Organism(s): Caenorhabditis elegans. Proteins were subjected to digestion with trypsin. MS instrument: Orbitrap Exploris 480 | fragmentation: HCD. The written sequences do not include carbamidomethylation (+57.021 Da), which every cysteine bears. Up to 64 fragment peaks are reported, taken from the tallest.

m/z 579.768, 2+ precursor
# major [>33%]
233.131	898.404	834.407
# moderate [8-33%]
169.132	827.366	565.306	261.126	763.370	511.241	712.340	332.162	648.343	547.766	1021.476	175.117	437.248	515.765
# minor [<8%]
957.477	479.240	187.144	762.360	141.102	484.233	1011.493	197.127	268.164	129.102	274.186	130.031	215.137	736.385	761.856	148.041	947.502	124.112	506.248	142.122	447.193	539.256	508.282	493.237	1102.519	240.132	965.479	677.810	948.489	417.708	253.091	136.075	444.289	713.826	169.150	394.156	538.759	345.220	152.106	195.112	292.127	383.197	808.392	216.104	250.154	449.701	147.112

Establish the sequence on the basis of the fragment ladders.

The precursor at m/z 579.768, charge 2+, has a neutral mass of 1157.521 Da.

y ions read from the C-terminal end; the starting point is water plus a proton (19.018):
y1 175.117: +156.099 = R
y2 274.186: +99.069 = V
y3 437.248: +163.062 = Y
y4 508.282: +71.034 = A
y5 565.306: +57.024 = G
y6 712.340: +147.034 = M(+15.99)
y7 827.366: +115.026 = D
y8 898.404: +71.038 = A
y9 1011.493: +113.089 = L/I
The whole peptide (MH+) lies 147.04 above the last y ion, matching M(+15.99)

b-ion ladder, read starting at the N-terminus, from a single proton (1.007):
b2 261.126: +260.119 = a gap that fits L/I + M(+15.99), or P + Y (order open)
b3 332.162: +71.036 = A
b4 447.193: +115.031 = D

Match = M(ox)IADM(ox)GAYVR, mass (calc.) = 1157.521 Da. The mass differences alone cannot distinguish L from I.

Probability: 99%
Peak labels: 175.12 is y1 +R | 274.19 is y2 +V | 437.25 is y3 +Y | 508.28 is y4 +A | 565.31 is y5 +G | 712.34 is y6 +M(ox) | 827.37 is y7 +D | 898.40 is y8 +A | 449.70 is y8++ | 1011.49 is y9 +I | 506.25 is y9++ | 261.13 is b2 +M(ox)I | 332.16 is b3 +A | 447.19 is b4 +D | 648.34 is y6-CH4SO | 763.37 is y7-CH4SO | 834.41 is y8-CH4SO | 417.71 is y8-CH4SO++ | 197.13 is b2-CH4SO | 268.16 is b3-CH4SO | 233.13 is a2 | 547.77 is precursor-CH4SO++ | 292.13 is internal GAY | 136.08 is imm Y